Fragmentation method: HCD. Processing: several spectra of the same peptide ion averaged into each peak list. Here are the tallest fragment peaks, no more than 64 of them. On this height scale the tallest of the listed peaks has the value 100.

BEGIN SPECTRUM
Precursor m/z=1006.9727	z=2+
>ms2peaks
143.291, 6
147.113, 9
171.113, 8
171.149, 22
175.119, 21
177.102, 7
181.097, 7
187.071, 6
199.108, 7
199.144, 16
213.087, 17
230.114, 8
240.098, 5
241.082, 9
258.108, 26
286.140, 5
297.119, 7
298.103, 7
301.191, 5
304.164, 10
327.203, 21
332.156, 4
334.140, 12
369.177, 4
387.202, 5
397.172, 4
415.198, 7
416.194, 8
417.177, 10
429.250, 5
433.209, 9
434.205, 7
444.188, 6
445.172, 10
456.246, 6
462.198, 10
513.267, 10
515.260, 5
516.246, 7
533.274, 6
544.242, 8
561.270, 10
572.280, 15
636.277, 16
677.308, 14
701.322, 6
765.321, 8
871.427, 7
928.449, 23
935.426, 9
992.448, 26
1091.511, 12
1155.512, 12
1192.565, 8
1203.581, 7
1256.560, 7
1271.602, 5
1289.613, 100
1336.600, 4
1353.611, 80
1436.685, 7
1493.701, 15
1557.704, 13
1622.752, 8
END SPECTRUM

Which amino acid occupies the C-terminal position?
Arginine, symbol R.

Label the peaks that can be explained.
| m/z | ion |
|---|---|
| 175.12 | y1 +R |
| 304.16 | y2 +E |
| 636.28 | y6 |
| 765.32 | y7 +E |
| 935.43 | y9 +GL |
| 992.45 | y10 +G |
| 1155.51 | y11 +Y |
| 1256.56 | y12 +T |
| 1353.61 | y13 +P |
| 677.31 | y13^2 |
| 1557.70 | y15 +GF |
| 199.14 | b2 +VV |
| 327.20 | b3 +Q |
| 456.25 | b4 +E |
| 513.27 | b5 +G |
| 387.20 | y3-64 |
| 515.26 | y5-64 |
| 572.28 | y6-64 |
| 701.32 | y7-64 |
| 871.43 | y9-64 |
| 928.45 | y10-64 |
| 1091.51 | y11-64 |
| 1192.57 | y12-64 |
| 1289.61 | y13-64 |
| 1436.69 | y14-64 |
| 1493.70 | y15-64 |
| 1622.75 | y16-64 |
| 171.15 | a2 |
| 334.14 | internal-EGF |
| 462.20 | internal-QEGF |

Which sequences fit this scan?
VVQEGFPTYGGLEGGAM(ox)ER
Certainty: confident

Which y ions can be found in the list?
y1, y2, y6, y7, y9, y10, y11, y12, y13 and y15.

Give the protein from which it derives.
Tryptophanase (tnaA, P0A853), residues 299 to 317.

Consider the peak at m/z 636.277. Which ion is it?
The ion observed at m/z 636.277 is y6. It represents the last 6 residues (GGAMER), charge 1+.

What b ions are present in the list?
b2, b3, b4 and b5.